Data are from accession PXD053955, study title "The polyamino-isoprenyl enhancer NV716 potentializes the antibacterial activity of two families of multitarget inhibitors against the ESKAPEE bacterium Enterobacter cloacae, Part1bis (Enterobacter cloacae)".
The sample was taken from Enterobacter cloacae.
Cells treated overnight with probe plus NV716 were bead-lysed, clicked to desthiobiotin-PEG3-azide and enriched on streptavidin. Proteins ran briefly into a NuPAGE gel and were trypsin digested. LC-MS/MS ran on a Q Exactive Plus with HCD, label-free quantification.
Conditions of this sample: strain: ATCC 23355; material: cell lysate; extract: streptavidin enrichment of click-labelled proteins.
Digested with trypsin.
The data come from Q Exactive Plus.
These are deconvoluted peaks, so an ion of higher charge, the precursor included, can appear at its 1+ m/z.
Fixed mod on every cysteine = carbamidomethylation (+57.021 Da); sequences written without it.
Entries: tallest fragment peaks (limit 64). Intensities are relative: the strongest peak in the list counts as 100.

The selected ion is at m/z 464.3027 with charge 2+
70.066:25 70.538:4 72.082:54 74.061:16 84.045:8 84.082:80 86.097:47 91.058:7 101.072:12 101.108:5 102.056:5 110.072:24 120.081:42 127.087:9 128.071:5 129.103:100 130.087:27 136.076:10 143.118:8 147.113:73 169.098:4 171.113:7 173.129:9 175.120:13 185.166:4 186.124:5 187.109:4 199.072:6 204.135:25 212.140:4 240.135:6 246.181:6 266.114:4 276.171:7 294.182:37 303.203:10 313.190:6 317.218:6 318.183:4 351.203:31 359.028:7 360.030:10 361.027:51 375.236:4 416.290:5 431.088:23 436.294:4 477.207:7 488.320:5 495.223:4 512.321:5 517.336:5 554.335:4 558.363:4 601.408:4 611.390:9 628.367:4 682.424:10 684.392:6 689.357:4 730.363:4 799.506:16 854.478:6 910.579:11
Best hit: KGALAAVAVK
Probability correct: 0.99
Not ruled out: none close
Mods: none
Molecular formula: C42H78N12O11
Calculated monoisotopic mass: 926.5913 Da
Intensity explained: 49%
Cleavages seen: 7 of 9
Order not fixed by the main ion series: A3-L4
Annotated peaks:
m/z 72.082: imm(V)
m/z 84.082: imm(K-NH3)
m/z 86.097: imm(L/I)
m/z 101.108: a1
m/z 129.103: y1-H2O
m/z 130.087: y1-NH3
m/z 147.113: y1
m/z 169.098: b2-NH3
m/z 186.124: b2
m/z 212.140: b5-H2O++
m/z 240.135: b3-NH3
m/z 246.181: y2
m/z 313.190: int GALA
m/z 317.218: y3
m/z 416.290: y4
m/z 512.321: b6
m/z 558.363: y6
m/z 611.390: b7
m/z 682.424: b8
m/z 799.506: y9